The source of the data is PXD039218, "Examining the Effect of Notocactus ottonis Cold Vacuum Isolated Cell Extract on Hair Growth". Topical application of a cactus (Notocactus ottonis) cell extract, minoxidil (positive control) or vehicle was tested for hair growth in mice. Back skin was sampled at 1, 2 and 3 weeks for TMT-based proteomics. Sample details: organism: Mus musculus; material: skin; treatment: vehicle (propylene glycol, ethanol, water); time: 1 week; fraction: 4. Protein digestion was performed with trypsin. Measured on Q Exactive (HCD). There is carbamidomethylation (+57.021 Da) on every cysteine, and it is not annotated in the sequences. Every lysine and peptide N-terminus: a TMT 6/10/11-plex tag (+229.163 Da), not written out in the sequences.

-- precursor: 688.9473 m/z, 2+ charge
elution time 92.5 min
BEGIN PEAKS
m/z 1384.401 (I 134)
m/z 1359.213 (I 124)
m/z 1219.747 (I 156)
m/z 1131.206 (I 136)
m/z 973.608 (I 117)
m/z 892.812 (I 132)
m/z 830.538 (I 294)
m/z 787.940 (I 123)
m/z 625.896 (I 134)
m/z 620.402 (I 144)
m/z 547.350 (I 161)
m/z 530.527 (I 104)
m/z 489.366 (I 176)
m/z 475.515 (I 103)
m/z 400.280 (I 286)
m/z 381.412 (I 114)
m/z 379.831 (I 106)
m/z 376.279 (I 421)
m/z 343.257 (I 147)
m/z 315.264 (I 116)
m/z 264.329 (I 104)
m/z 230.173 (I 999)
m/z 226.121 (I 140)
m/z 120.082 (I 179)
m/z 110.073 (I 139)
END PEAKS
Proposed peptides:
* IGFPLMIK: 0.99
PTMs: only the fixed ones
Monoisotopic mass: 1375.8667 Da
Precursor mass error: +9.7 ppm
Bond coverage: 6 of 7
Measured neutral mass: 1375.880 Da
Order taken from the database: P4-L5
Fragment assignments: 120.082 is imm. F, 230.173 is tag ion, 315.264 is a1, 343.257 is b1, 376.279 is y1, 400.280 is b2, 489.366 is y2, 547.350 is b3, 620.402 is y3, 830.538 is y5